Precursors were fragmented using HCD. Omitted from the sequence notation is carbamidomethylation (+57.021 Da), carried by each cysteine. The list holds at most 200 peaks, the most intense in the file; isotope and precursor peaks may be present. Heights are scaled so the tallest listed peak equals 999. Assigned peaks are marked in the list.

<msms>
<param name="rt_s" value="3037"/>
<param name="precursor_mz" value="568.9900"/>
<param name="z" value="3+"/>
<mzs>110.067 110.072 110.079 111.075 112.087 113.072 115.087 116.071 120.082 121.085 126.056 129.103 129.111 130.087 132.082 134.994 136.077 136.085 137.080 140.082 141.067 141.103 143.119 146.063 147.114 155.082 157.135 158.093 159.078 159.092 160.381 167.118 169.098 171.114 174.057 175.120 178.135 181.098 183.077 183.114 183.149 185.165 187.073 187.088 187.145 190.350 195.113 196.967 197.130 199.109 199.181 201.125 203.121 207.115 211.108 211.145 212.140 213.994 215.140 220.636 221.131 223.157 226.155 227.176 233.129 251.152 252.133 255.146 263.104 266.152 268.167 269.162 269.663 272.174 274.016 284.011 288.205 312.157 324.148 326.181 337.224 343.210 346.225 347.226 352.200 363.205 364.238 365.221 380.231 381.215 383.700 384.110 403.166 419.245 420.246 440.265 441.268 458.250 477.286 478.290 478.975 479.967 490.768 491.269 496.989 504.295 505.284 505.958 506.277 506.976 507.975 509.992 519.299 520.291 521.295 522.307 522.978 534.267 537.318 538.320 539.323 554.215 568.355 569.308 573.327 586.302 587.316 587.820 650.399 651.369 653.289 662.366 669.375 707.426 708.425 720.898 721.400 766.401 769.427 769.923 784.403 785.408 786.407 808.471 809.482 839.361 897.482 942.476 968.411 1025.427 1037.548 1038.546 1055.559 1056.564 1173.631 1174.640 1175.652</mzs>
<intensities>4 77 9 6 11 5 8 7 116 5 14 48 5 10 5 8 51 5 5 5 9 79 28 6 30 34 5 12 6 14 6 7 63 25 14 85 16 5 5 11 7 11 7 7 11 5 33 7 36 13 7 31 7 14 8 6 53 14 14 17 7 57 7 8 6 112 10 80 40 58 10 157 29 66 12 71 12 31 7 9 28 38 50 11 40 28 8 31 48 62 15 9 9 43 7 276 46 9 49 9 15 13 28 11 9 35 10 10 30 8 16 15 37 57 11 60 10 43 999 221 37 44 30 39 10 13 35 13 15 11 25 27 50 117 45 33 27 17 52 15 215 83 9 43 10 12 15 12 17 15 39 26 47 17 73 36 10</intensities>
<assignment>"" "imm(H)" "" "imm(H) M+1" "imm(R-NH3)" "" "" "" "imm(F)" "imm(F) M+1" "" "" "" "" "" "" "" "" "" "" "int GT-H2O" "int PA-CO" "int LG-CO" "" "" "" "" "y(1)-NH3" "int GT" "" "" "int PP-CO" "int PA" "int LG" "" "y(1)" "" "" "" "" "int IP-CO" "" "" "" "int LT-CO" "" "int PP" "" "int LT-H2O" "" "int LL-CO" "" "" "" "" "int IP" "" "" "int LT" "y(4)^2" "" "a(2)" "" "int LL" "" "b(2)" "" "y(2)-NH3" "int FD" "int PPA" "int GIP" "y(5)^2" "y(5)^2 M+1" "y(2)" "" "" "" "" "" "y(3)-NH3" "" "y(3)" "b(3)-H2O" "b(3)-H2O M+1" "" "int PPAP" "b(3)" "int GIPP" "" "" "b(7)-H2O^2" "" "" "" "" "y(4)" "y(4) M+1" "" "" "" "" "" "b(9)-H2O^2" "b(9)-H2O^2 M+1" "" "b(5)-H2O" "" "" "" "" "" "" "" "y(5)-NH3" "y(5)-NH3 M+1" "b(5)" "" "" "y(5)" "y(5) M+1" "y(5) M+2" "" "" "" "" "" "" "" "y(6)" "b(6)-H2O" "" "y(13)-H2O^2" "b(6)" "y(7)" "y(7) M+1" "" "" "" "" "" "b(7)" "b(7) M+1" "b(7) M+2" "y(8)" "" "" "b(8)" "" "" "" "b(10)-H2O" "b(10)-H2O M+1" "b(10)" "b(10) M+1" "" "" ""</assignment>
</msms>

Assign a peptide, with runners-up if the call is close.
HLLGTFDLTGIPPAPR
Confidence: confident, 99%